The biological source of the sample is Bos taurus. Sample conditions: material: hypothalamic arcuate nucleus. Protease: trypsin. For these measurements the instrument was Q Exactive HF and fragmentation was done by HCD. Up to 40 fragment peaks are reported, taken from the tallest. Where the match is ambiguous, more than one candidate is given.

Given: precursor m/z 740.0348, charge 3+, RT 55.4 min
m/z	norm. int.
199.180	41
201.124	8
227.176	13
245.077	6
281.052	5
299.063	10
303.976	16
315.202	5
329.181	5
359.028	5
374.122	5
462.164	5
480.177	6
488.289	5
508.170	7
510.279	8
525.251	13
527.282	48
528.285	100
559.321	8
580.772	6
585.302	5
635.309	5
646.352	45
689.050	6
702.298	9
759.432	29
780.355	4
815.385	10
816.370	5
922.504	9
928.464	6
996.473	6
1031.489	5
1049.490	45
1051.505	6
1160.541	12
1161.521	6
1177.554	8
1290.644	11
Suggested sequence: LIDEETNIIQPSTEHTYSK
Certainty: probable
Modifications: none
Chemical formula: C96H152N24O36
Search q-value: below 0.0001
Source protein: Microtubule-associated protein (MAP2, F1MEW3)
Ions assigned:
1049.490 → y9
199.180 → a2
227.176 → b2
525.251 → y9++
1160.541 → y10-NH3
1290.644 → y11
815.385 → b7
1177.554 → y10
580.772 → y10-NH3++
928.464 → b8
996.473 → y17++
635.309 → y5
329.181 → internal TNI
374.122 → internal DEE
1031.489 → y9-H2O